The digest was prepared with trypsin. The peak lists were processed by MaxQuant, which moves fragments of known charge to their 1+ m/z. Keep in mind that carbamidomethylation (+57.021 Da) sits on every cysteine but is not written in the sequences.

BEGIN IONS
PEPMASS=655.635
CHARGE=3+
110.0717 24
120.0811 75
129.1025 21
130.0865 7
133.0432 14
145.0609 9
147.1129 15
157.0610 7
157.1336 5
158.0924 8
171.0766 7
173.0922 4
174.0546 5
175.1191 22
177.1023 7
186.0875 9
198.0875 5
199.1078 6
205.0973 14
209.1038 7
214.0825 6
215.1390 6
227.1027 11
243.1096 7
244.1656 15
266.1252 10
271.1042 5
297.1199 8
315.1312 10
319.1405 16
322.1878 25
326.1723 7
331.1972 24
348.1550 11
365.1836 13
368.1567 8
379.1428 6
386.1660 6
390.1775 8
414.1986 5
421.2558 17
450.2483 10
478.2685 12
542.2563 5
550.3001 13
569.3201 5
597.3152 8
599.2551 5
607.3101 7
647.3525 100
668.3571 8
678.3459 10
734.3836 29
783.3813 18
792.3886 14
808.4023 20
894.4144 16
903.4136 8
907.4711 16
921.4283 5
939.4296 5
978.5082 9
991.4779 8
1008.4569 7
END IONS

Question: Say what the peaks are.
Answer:
m/z 175.1191: y(1) +R
m/z 421.2558: y(3) +VF
m/z 550.3001: y(4) +E
m/z 647.3525: y(5) +P
m/z 734.3836: y(6) +S
m/z 894.4144: y(7) +C
m/z 1008.4569: y(8) +N
m/z 322.1878: b(3) +LAH
m/z 450.2483: b(4) +Q
m/z 597.3152: b(5) +F
m/z 668.3571: b(6) +A
m/z 783.3813: b(7) +D
m/z 158.0924: y(1)-NH3
m/z 939.4296: b(9)-H2O
m/z 157.1336: a(2)
m/z 569.3201: a(5)
m/z 199.1078: PE-CO internal
m/z 209.1038: AH internal
m/z 227.1027: PE internal
m/z 266.1252: HQ internal
m/z 326.1723: PEV internal
m/z 110.0717: imm H
m/z 120.0811: imm F
m/z 133.0432: imm C(cam)

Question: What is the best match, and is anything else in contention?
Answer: LAHQFADSSNCSPEVFR - very strong

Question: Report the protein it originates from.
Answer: Protein transport protein Sec24A (LOC118281000, A0A9R0E1M7, Spodoptera frugiperda), residues 506 to 522 (not unique: other genes encoding it, 1).

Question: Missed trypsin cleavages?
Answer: No.

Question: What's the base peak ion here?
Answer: The identity of the m/z 647.3525 peak is y(5): the last 5 residues (PEVFR), charge 1+.

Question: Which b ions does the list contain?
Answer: b3, b4, b5, b6 and b7.